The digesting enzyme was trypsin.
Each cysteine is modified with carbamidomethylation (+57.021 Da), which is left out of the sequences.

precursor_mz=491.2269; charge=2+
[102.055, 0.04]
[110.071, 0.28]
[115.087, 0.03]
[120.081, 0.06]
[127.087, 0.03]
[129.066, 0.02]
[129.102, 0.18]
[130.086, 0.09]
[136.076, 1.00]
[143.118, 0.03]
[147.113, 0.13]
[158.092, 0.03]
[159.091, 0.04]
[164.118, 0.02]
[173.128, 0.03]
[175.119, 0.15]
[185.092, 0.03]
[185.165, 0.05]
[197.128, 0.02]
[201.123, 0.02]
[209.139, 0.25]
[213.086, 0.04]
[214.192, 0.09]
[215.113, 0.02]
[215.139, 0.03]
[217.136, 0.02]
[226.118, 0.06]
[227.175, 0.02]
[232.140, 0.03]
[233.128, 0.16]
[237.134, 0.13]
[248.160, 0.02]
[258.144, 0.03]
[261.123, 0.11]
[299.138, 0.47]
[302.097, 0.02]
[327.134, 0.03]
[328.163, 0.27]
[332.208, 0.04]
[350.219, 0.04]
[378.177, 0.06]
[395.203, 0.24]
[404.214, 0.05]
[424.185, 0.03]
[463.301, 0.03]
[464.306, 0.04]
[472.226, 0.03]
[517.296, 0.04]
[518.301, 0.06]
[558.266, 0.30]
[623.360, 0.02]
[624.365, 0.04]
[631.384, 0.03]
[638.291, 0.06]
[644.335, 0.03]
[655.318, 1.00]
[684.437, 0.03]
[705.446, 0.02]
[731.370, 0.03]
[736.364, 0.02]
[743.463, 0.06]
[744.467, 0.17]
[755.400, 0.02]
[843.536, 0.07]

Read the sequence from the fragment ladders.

Converting the precursor at m/z 491.2269 (2+) to neutral mass gives 980.439 Da.

For the y series, read from the C-terminus and start from water plus a proton (19.018):
y1 175.119: +156.101 = R
y2 232.140: +57.021 = G
y3 395.203: +163.063 = Y
y4 558.266: +163.063 = Y
y5 655.318: +97.052 = P
From the last y ion up to MH+: 326.13 = a mass that would fit Y + Y

We read the b series from the N-terminus, starting from a proton (1.007):
b2 327.134: +326.127 = a mass that would fit Y + Y
b3 424.185: +97.051 = P

So far the sequence reads [gap 326.127]PYYGR, with masses in place of the unread parts.

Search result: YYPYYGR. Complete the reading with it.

326.127 Da is YY, whose residues add up to 326.127.
Calculated mass 980.439 Da; observed 980.439 Da.

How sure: near certain, 98%
Peak labels: 175.119 is y1 +R | 232.140 is y2 +G | 395.203 is y3 +Y | 558.266 is y4 +Y | 655.318 is y5 +P | 328.163 is y5++ | 327.134 is b2 +YY | 424.185 is b3 +P | 158.092 is y1-NH3 | 215.113 is y2-NH3 | 378.177 is y3-NH3 | 638.291 is y5-NH3 | 299.138 is a2 | 233.128 is YP-CO internal | 261.123 is YP internal | 136.076 is imm. Y